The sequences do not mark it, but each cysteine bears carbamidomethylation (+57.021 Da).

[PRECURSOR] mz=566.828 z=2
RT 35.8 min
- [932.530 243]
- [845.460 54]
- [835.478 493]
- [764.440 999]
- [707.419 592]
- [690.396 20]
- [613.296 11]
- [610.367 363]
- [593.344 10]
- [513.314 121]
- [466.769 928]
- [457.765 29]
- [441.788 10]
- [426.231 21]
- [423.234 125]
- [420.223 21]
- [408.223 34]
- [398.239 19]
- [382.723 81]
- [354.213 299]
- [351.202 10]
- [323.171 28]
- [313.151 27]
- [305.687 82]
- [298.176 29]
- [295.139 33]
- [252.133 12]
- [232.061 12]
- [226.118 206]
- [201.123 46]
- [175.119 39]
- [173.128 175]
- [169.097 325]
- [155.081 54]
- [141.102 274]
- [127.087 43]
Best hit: SLPAGPPPQIR (0.99)
Modifications: none
Formula: C51H85N15O14
Explained intensity: 95%
Bonds covered: 7 of 10
Protein: SUZ RNA-binding domain-containing (SZRD1, Q7Z422)
Precursor neutral mass: 1131.641 Da
Residues whose order the peaks leave open: S1-L2, P8-I10
Annotation: internal-GP-28 (127.087), internal-PA-28 (141.102), internal-GP (155.081), internal-PA (169.097), a2 (173.128), y1 (175.119), b2 (201.123), internal-PQ (226.118), internal-GPP (252.133), b3 (298.176), y5^2 (305.687), internal-PPQ (323.171), b4-18 (351.202), y6^2 (354.213), y7^2 (382.723), a5 (398.239), b5-18 (408.223), internal-PPPQ (420.223), b5 (426.231), y9^2 (466.769), y4 (513.314), y5-17 (593.344), y5 (610.367), y6-17 (690.396), y6 (707.419), y7 (764.440), y8 (835.478), y9 (932.530)

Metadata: Sample: Homo sapiens. Fragmentation = HCD.